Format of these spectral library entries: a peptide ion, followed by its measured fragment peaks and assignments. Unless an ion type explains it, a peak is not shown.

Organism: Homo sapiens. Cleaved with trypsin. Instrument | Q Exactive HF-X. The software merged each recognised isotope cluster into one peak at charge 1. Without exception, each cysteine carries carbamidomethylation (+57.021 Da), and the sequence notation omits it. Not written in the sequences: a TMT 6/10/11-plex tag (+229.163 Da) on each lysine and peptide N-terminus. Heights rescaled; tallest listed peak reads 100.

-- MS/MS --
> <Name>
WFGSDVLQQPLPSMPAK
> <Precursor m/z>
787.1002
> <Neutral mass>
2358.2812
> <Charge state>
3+
peak_mz    I          ion
101.071    16         imm. Q
120.081    22         imm. F
159.092    22         imm. W
167.081    12         internal-PS-H2O
183.149    23         internal-PL-CO
185.092    14         internal-PS
211.144    12         internal-PL
230.170    69         intact tag
242.150    10         internal-LQ
376.276    61         y1
416.249    12         b1
447.313    47         y2
544.366    100        y3
675.405    12         y4
822.399    85         b5
859.492    76         y6
921.467    48         b6
1034.552   34         b7
1069.629   14         y8
1162.611   21         b8
1290.669   15         b9
Confidence: 99%